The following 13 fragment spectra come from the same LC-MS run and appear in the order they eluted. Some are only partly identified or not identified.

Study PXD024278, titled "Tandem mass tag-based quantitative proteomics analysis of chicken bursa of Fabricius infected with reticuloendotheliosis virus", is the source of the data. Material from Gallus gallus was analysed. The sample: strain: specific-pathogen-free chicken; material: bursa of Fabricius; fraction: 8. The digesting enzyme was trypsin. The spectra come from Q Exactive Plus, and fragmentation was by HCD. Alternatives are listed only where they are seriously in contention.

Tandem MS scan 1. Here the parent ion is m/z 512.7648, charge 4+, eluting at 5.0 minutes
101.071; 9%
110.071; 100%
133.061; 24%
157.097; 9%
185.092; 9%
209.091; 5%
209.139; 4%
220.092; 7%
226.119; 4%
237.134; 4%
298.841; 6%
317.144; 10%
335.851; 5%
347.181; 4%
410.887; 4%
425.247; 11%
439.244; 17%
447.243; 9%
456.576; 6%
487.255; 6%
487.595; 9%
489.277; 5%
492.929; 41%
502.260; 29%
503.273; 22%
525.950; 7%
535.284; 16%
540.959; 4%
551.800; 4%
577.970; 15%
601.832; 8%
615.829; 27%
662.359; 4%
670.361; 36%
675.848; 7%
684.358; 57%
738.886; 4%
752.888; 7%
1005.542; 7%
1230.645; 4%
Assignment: [TMT6plex]-RPEQHQPQHHVQPSN
Posterior probability: 99%
Molecular formula: C84[13C]4H135N30[15N]O26
Intensity explained: 72%
Bond coverage: 10 of 14
Neutral mass: 2047.030 Da
Explained peaks: 101.071 -> Q immonium, 110.071 -> H immonium, 133.061 -> y1, 157.097 -> internal PS-CO, 185.092 -> internal PS, 209.139 -> internal HV-CO, 220.092 -> y2, 226.119 -> internal QP, 237.134 -> internal HV, 317.144 -> y3, 335.851 -> b6+++, 410.887 -> b8+++, 439.244 -> b5++, 456.576 -> b9+++, 502.260 -> b10+++, 503.273 -> b6++, 535.284 -> b11+++, 551.800 -> b7++, 577.970 -> b12+++, 615.829 -> b8++, 675.848 -> b9-NH3++, 684.358 -> b9++, 752.888 -> b10++, 1005.542 -> b6, 1230.645 -> b8

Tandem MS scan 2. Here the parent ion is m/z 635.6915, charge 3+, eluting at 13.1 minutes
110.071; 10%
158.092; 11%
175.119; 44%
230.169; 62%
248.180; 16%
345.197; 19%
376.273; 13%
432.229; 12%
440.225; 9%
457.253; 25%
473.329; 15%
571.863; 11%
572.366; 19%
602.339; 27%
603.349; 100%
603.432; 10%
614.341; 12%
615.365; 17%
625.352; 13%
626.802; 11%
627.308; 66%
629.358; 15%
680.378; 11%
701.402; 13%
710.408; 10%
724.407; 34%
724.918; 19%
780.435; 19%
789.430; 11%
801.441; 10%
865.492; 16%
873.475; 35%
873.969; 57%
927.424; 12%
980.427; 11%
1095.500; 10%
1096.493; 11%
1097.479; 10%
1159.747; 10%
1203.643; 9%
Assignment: [TMT6plex]-DSLGVSSSQK[TMT6plex]PGQR picked at isotope +1
Posterior probability: 99%
Molecular formula: C74[13C]8H140N22[15N]2O27
Intensity explained: 40%
Bond coverage: 8 of 13
Neutral mass: 1904.053 Da (M+1 peak)
Explained peaks: 158.092 -> y1-NH3, 175.119 -> y1, 230.169 -> cleaved tag, 345.197 -> b1, 432.229 -> b2, 440.225 -> y4-NH3, 457.253 -> y4, 602.339 -> b4, 629.358 -> parent-H2O+++, 680.378 -> y11++, 701.402 -> b5, 724.407 -> b10++, 780.435 -> y13++, 801.441 -> b12++, 865.492 -> b13++, 1203.643 -> y9

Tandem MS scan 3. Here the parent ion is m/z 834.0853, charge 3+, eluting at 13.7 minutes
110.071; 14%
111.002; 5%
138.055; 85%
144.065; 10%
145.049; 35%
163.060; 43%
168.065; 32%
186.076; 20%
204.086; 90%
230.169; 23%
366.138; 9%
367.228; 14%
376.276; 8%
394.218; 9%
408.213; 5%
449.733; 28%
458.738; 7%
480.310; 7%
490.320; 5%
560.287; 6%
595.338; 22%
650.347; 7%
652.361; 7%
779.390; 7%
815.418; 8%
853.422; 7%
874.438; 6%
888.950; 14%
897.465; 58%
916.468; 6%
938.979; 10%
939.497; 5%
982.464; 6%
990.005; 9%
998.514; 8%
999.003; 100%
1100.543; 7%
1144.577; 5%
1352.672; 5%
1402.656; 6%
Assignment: [TMT6plex]-SQN[Deamidated]SVQHHTDAYNTSNLVVR
Posterior probability: 40%
Could also be: [TMT6plex]-SQ[Deamidated]NSVQHHTDAYNTSNLVVR, 5%
Positional isomers that this scan does not fully resolve.
Neutral mass: 2499.234 Da
Explained peaks, assuming the first: 110.071 -> H immonium, 230.169 -> cleaved tag, 560.287 -> b3, 874.438 -> b6, 1352.672 -> y12

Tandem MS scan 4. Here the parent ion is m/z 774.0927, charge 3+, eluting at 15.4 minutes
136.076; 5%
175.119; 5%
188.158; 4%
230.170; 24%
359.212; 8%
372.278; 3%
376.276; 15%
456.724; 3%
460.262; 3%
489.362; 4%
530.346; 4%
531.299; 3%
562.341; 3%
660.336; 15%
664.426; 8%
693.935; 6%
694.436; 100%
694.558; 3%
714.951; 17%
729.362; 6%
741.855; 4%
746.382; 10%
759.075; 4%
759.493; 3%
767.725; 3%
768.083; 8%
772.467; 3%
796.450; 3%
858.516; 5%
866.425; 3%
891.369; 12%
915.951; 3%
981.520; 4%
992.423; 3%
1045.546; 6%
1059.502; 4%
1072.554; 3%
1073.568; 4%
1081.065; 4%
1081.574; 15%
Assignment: [TMT6plex]-EC[Carbamidomethyl]QEDTPNK[TMT6plex]GNVIK[TMT6plex] picked at isotope +1
Posterior probability: 99%
Molecular formula: C90[13C]12H170N23[15N]3O32S
Intensity explained: 32%
Bond coverage: 8 of 13
Neutral mass: 2319.256 Da (M+1 peak)
Explained peaks: 230.170 -> cleaved tag, 359.212 -> b1, 376.276 -> y1, 489.362 -> y2, 664.426 -> y8++, 714.951 -> y9++, 759.493 -> y5, 768.083 -> parent-NH3+++, 772.467 -> y10++, 866.425 -> b11++, 891.369 -> b5, 915.951 -> b12++, 992.423 -> b6

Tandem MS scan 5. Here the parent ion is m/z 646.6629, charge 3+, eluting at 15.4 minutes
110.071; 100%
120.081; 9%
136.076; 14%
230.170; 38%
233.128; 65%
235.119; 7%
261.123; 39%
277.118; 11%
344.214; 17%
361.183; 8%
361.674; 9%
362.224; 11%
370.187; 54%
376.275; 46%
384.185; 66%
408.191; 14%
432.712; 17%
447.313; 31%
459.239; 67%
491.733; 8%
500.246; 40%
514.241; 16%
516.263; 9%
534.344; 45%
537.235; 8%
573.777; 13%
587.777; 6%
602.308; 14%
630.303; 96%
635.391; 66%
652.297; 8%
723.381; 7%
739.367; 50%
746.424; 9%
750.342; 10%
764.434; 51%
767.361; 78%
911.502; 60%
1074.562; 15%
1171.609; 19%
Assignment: [TMT6plex]-NN[Deamidated]GNHPYFETSAK[TMT6plex]
Posterior probability: 99%
Molecular formula: C80[13C]8H130N20[15N]2O27
Intensity explained: 88%
Bond coverage: 12 of 12
Neutral mass: 1936.967 Da
Explained peaks: 110.071 -> H immonium, 120.081 -> F immonium, 136.076 -> Y immonium, 230.170 -> cleaved tag, 233.128 -> internal PY-CO, 235.119 -> internal HP, 261.123 -> internal PY, 277.118 -> internal FE, 344.214 -> b1, 376.275 -> y1, 384.185 -> b5++, 408.191 -> internal PYF, 432.712 -> b6++, 447.313 -> y2, 459.239 -> b2, 514.241 -> b7++, 516.263 -> b3, 534.344 -> y3, 537.235 -> internal PYFE, 587.777 -> b8++, 602.308 -> a4, 630.303 -> b4, 635.391 -> y4, 652.297 -> b9++, 739.367 -> a5, 746.424 -> y5-H2O, 750.342 -> b5-NH3, 764.434 -> y5, 767.361 -> b5, 911.502 -> y6, 1074.562 -> y7, 1171.609 -> y8

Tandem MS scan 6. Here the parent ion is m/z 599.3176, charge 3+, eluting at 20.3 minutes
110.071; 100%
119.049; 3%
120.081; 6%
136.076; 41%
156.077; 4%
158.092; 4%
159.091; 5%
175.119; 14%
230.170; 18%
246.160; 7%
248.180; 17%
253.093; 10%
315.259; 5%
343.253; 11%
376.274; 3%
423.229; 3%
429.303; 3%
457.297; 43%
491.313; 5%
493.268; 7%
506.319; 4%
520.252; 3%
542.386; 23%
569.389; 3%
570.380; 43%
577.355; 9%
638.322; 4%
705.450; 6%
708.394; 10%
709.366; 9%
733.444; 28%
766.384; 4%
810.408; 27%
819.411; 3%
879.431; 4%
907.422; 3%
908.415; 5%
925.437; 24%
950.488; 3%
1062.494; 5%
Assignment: [TMT6plex]-INIYHN[Deamidated]TATNTFR picked at isotope +1
Posterior probability: 90%
Molecular formula: C77[13C]4H124N21[15N]O24
Intensity explained: 84%
Bond coverage: 9 of 12
Neutral mass: 1794.931 Da (M+1 peak)
Explained peaks: 110.071 -> H immonium, 120.081 -> F immonium, 136.076 -> Y immonium, 158.092 -> y1-NH3, 175.119 -> y1, 230.170 -> cleaved tag, 253.093 -> internal HN[Deamidated], 315.259 -> a1, 343.253 -> b1, 429.303 -> a2, 457.297 -> b2, 493.268 -> b6++, 520.252 -> y4-NH3, 542.386 -> a3, 570.380 -> b3, 638.322 -> y5, 705.450 -> a4, 709.366 -> y6, 733.444 -> b4, 810.408 -> y7, 907.422 -> y8-H2O, 908.415 -> y8-NH3, 925.437 -> y8, 1062.494 -> y9

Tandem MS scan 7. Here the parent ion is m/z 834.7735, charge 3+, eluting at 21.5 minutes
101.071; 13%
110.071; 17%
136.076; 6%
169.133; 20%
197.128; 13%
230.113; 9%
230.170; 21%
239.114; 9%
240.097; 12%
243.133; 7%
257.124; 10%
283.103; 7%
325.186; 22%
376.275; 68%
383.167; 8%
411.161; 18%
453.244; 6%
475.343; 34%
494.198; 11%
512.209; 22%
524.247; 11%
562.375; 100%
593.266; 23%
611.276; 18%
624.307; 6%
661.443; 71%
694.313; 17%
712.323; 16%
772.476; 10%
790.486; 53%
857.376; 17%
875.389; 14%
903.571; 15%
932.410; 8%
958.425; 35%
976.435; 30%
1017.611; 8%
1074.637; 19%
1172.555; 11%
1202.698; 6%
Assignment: DGTHTVTYTPVQQGNLEVSVK[TMT6plex]
Posterior probability: 99%
Molecular formula: C106[13C]4H177N28[15N]O37
Intensity explained: 94%
Bond coverage: 16 of 20
Neutral mass: 2501.299 Da
Explained peaks: 101.071 -> Q immonium, 110.071 -> H immonium, 136.076 -> Y immonium, 169.133 -> internal PV-CO, 197.128 -> internal PV, 230.170 -> cleaved tag, 239.114 -> internal TH, 243.133 -> internal LE, 257.124 -> internal QQ, 325.186 -> internal PVQ, 376.275 -> y1, 383.167 -> a4, 411.161 -> b4, 453.244 -> internal PVQQ, 475.343 -> y2, 494.198 -> b5-H2O, 512.209 -> b5, 562.375 -> y3, 593.266 -> b6-H2O, 611.276 -> b6, 624.307 -> internal PVQQGN, 661.443 -> y4, 694.313 -> b7-H2O, 712.323 -> b7, 772.476 -> y5-H2O, 790.486 -> y5, 857.376 -> b8-H2O, 875.389 -> b8, 903.571 -> y6, 958.425 -> b9-H2O, 976.435 -> b9, 1017.611 -> y7, 1074.637 -> y8, 1172.555 -> b11, 1202.698 -> y9

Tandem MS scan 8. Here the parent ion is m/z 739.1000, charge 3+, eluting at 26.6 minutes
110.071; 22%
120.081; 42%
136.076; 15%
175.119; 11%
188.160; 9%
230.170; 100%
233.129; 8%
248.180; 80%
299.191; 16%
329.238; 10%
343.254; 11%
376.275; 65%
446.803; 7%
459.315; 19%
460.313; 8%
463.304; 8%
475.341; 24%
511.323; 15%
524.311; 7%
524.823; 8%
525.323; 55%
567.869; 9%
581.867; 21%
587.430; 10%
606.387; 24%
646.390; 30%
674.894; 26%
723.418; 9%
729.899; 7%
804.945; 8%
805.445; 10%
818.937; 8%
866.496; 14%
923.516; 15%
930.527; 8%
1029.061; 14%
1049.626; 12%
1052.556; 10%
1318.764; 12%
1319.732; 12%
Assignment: [TMT6plex]-K[TMT6plex]IGYELEGPYMVK[TMT6plex] picked at isotope +1
Posterior probability: 99%
Molecular formula: C95[13C]12H171N18[15N]3O26S
Intensity explained: 56%
Bond coverage: 9 of 12
Neutral mass: 2214.278 Da (M+1 peak)
Explained peaks: 136.076 -> Y immonium, 230.170 -> cleaved tag, 376.275 -> y1, 475.341 -> y2, 525.323 -> b5++, 581.867 -> b6++, 587.430 -> b1, 606.387 -> y3, 646.390 -> b7++, 674.894 -> b8++, 723.418 -> b9++, 804.945 -> b10++, 805.445 -> y12-H2O++, 866.496 -> y5, 923.516 -> y6, 1049.626 -> b5, 1052.556 -> y7

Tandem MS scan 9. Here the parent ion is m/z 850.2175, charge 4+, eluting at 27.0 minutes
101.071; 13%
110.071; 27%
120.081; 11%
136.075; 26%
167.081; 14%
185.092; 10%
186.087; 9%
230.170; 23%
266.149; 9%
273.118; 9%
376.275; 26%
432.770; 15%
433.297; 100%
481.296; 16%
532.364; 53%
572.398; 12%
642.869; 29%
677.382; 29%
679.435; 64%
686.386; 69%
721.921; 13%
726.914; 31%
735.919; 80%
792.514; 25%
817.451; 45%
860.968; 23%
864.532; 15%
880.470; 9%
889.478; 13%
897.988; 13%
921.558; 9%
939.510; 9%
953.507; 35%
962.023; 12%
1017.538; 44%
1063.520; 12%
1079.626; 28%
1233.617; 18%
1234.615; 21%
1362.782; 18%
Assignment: [TMT6plex]-K[TMT6plex]YGGPPPESVYSGQQPSVGTEIFVGK[TMT6plex] picked at isotope +2
Posterior probability: 99%
Molecular formula: C147[13C]12H246N33[15N]3O45
Intensity explained: 86%
Bond coverage: 17 of 25
Neutral mass: 3396.841 Da (M+2 peak)
Explained peaks: 101.071 -> Q immonium, 120.081 -> F immonium, 136.075 -> Y immonium, 167.081 -> internal PS-H2O, 185.092 -> internal PS, 186.087 -> internal GQ, 230.170 -> cleaved tag, 273.118 -> internal SGQ, 376.275 -> y1, 432.770 -> b4++, 433.297 -> y2, 481.296 -> b5++, 532.364 -> y3, 642.869 -> b8++, 677.382 -> b9-H2O++, 679.435 -> y4, 686.386 -> b9++, 726.914 -> b10-H2O++, 735.919 -> b10++, 792.514 -> y5, 817.451 -> b11++, 860.968 -> b12++, 864.532 -> b4, 880.470 -> b13-H2O++, 889.478 -> b13++, 921.558 -> y6, 953.507 -> b14++, 1017.538 -> b15++, 1079.626 -> y8, 1362.782 -> y11

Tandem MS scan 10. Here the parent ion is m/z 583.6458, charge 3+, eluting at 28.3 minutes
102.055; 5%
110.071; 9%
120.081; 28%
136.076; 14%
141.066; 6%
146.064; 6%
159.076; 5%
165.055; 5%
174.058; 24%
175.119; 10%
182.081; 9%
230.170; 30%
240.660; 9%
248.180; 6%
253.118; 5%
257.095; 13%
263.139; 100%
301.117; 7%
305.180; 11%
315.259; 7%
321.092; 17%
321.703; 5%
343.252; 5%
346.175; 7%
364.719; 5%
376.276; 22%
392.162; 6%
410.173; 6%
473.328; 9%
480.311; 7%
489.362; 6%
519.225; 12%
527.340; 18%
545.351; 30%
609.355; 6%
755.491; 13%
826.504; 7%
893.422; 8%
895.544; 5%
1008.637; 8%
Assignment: [TMT6plex]-LHEFVDDDLFIR picked at isotope +1
Posterior probability: 35%
Neutral mass: 1747.916 Da (M+1 peak)
Explained peaks: 102.055 -> E immonium, 110.071 -> H immonium, 120.081 -> F immonium, 175.119 -> y1, 230.170 -> cleaved tag, 240.660 -> b2++, 305.180 -> b3++, 315.259 -> a1, 343.252 -> b1, 480.311 -> b2, 609.355 -> b3, 893.422 -> y7

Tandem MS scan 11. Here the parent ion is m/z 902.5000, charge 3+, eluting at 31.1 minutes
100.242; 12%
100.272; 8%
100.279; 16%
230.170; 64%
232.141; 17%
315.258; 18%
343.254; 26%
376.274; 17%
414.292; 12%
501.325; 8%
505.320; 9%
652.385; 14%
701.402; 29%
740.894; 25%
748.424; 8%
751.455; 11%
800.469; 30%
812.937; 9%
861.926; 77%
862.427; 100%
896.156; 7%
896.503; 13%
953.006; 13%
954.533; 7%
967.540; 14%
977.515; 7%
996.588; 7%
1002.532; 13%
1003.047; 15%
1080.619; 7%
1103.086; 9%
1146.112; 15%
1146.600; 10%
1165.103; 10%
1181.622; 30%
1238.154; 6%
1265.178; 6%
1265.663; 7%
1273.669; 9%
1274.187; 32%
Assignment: [TMT6plex]-IASAEVPVIDRDELSEVFEK[TMT6plex] picked at isotope +1
Posterior probability: 99%
Molecular formula: C115[13C]8H200N26[15N]2O39
Intensity explained: 56%
Bond coverage: 14 of 19
Neutral mass: 2704.478 Da (M+1 peak)
Explained peaks: 230.170 -> cleaved tag, 315.258 -> a1, 343.254 -> b1, 376.274 -> y1, 414.292 -> b2, 501.325 -> b3, 505.320 -> y2, 652.385 -> y3, 701.402 -> b5, 740.894 -> y10++, 748.424 -> b12++, 751.455 -> y4, 800.469 -> b6, 812.937 -> b13++, 896.156 -> parent-H2O+++, 896.503 -> parent-NH3+++, 953.006 -> y14++, 967.540 -> y6, 977.515 -> b16++, 996.588 -> b8, 1002.532 -> y15++, 1080.619 -> y7, 1146.112 -> y18++, 1165.103 -> b19++, 1181.622 -> y19++

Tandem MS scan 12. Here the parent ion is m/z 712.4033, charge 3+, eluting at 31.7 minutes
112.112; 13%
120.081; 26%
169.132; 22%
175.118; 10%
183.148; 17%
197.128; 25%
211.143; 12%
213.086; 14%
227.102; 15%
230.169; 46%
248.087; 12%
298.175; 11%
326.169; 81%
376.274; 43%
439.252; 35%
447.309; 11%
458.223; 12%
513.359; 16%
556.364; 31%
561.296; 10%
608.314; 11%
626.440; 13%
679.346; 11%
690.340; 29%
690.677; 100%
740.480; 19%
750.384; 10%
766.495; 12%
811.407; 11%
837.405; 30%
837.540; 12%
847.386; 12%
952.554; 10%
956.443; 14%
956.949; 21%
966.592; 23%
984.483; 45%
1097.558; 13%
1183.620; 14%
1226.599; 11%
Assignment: [TMT6plex]-LGLINPDPSPLLN[Deamidated]STTPR
Posterior probability: 65%
Neutral mass: 2134.188 Da
Explained peaks: 175.118 -> y1, 230.169 -> cleaved tag, 513.359 -> b3, 561.296 -> y5, 626.440 -> b4, 740.480 -> b5, 837.540 -> b6, 952.554 -> b7, 1183.620 -> y11

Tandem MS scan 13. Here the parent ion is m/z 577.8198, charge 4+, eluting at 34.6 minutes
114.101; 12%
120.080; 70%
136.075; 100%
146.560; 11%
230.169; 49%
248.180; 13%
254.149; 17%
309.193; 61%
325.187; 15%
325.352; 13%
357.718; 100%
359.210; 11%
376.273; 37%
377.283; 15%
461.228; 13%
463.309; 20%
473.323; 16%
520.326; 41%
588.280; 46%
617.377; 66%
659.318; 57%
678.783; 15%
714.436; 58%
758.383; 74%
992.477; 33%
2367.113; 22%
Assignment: [TMT6plex]-ENN[Deamidated]AVYAFLGLTAPPGSK[TMT6plex]
Posterior probability: 55%
Could also be: [TMT6plex]-EN[Deamidated]NAVYAFLGLTAPPGSK[TMT6plex], 40%
Positional isomers that this scan does not fully resolve.
Neutral mass: 2307.250 Da
Explained peaks, assuming the first: 120.080 -> F immonium, 136.075 -> Y immonium, 230.169 -> cleaved tag, 309.193 -> y4++, 357.718 -> y5++, 359.210 -> b1, 376.273 -> y1, 463.309 -> y2, 520.326 -> y3, 588.280 -> b3, 617.377 -> y4, 659.318 -> b4, 714.436 -> y5, 758.383 -> b5, 992.477 -> b7